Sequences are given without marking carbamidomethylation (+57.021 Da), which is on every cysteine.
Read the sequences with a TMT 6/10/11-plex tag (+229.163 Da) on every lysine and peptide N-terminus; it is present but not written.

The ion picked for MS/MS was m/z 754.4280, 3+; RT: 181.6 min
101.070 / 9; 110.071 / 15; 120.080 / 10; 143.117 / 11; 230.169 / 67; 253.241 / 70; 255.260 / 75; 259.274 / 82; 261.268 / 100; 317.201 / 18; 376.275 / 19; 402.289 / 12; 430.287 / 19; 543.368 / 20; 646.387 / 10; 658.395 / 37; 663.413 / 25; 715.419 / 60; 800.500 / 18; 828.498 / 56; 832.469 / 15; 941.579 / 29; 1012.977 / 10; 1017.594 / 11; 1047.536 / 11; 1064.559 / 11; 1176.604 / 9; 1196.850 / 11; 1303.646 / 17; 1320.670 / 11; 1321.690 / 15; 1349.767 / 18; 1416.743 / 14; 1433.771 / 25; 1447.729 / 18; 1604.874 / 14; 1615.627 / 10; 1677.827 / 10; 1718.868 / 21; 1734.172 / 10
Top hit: SLIDGILQQTANDMRK
Probability: 0.99
Mods: only the fixed ones | Formula: C91[13C]8H171N25[15N]2O30S | Precursor mass error: +0.3 ppm | Intensity explained: 48% | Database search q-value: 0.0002 | Protein: Tektin (MGAL_10B025588, A0A8B6GPN2) | Residues: 240-255 | Taxon: Mytilus galloprovincialis | Precursor neutral mass: 2260.262 Da | Order not fixed by the main ion series: T10-D13, M14-R15
Assignments:
* 101.07 = Imm-Q
* 230.17 = cleaved tag
* 317.20 = b1
* 376.28 = y1
* 402.29 = a2
* 430.29 = b2
* 543.37 = b3
* 646.39 = y3-17
* 658.40 = b4
* 663.41 = y3
* 715.42 = b5
* 800.50 = a6
* 828.50 = b6
* 941.58 = b7
* 1047.54 = y7-17
* 1064.56 = y7
* 1303.65 = y9-17
* 1320.67 = y9
* 1416.74 = y10-17
* 1433.77 = y10

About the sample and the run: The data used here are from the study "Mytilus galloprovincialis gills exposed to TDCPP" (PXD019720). Taxon: Mytilus galloprovincialis. Sample conditions: run type: fraction series; material: gills; mixed conditions: control, solvent control (acetone) and TDCPP 10 µg/L at 7 and 28 days; extract: high pH reversed-phase peptide fraction; fraction: fraction 7. Proteolysis was carried out with trypsin. The spectra were recorded on LTQ Orbitrap Elite.